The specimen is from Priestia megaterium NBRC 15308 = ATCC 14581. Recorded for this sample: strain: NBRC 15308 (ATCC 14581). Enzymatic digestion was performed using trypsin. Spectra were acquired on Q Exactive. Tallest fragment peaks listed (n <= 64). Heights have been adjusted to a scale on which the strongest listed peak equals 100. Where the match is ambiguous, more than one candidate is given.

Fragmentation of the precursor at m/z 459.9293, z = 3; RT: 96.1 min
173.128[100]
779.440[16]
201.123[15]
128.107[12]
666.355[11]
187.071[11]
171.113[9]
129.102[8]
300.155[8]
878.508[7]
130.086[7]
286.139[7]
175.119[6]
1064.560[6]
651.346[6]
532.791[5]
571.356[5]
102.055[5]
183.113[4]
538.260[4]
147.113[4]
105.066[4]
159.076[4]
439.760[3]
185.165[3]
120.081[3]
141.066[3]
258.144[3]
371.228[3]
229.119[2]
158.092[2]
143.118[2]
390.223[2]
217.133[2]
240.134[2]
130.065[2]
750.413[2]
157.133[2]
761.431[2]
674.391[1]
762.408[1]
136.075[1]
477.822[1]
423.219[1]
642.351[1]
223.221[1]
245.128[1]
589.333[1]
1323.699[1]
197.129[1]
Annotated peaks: y1 at 147.113; y3 at 423.219; y5 at 666.355; y6 at 779.440; y6++ at 390.223; y7 at 878.508; y7++ at 439.760; y9++ at 532.791; y10++ at 589.333; b2 at 201.123; b4 at 371.228; y1-H2O at 129.102; y1-NH3 at 130.086; y2-H2O at 258.144; y6-H2O at 761.431; y6-NH3 at 762.408; b2-H2O at 183.113; a2 at 173.128; internal IG-CO at 143.118; internal GE-CO at 159.076; internal IG at 171.113; internal GE at 187.071; internal EV at 229.119; internal GEV at 286.139; internal IGE at 300.155; immonium E at 102.055; immonium F at 120.081
Call: SIIGEVISRFEK
P(correct): 0.99
Explained intensity: 78%; Bond coverage: 8 of 11; Protein: Nucleoside diphosphate kinase (ndk, A0A0B6AKI2); Organism: Priestia megaterium